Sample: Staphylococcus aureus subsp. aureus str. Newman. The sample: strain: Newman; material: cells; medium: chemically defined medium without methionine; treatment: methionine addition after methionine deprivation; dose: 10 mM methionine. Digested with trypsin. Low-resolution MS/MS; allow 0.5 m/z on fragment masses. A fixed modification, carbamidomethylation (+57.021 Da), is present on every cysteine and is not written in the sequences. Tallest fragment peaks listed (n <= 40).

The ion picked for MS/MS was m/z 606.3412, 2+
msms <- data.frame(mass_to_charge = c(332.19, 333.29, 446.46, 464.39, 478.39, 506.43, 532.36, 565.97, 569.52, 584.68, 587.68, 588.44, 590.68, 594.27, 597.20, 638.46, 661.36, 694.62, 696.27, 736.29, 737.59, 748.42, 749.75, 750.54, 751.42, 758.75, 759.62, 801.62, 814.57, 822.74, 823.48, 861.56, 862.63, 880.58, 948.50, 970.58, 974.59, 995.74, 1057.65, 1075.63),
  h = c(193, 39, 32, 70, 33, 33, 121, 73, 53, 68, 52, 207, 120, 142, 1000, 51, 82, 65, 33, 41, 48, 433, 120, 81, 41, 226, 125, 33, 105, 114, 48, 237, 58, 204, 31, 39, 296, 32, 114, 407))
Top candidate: K(+8)TLLSEAEFR(+10)
Conf.: 0.99
Precursor mass error: +0.2 ppm
Intensity explained: 60%
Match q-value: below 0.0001
Fragment matches: 332.19 (y2+); 532.36 (y4+); 661.36 (y5+); 748.42 (y6+); 861.56 (y7+); 974.59 (y8+); 1075.63 (y9+); 464.39 (b4+); 880.58 (b8+); 1057.65 (y9-H2O+); 446.46 (b4-H2O+); 597.20 (p-H2O++)